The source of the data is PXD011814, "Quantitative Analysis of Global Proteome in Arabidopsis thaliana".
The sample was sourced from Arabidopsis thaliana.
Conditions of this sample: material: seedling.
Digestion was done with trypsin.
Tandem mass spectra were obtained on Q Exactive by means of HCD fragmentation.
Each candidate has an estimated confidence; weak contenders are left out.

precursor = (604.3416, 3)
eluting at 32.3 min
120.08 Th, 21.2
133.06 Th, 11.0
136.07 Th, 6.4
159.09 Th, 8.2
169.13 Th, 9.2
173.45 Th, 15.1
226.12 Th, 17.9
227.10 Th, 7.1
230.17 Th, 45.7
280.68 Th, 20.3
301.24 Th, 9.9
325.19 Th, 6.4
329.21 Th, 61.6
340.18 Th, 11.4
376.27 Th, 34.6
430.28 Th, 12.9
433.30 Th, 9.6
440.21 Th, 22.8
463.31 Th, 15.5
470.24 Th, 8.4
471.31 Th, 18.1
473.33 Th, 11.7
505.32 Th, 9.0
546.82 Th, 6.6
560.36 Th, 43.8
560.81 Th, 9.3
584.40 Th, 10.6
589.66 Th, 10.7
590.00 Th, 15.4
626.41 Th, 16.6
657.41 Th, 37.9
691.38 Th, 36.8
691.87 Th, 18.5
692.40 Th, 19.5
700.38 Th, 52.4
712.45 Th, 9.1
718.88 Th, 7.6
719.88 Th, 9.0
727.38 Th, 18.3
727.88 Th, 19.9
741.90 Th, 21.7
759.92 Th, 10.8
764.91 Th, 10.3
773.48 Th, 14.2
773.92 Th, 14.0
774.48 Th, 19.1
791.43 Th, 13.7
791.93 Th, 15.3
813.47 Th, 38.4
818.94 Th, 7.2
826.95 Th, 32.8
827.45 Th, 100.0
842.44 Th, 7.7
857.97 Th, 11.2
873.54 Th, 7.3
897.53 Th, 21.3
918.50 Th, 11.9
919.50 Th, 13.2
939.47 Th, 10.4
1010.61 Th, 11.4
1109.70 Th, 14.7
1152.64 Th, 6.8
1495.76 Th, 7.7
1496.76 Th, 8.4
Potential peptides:
  (+229.16)-VTPVFVPEWEK(+229.16) and a sodium ion in place of a proton (+21.982 Da), position not fixed by the fragments (prob. 0.90)
Measured neutral mass: 1810.003 Da
Fragment assignments: 120.08 = immonium F; 159.09 = immonium W; 230.17 = cleaved tag; 301.24 = a1+; 376.27 = y1+; 430.28 = b2+; 470.24 = y5++; 505.32 = y2+; 626.41 = b4+; 691.38 = y9++; 741.90 = y10++; 773.48 = b5+; 939.47 = y5+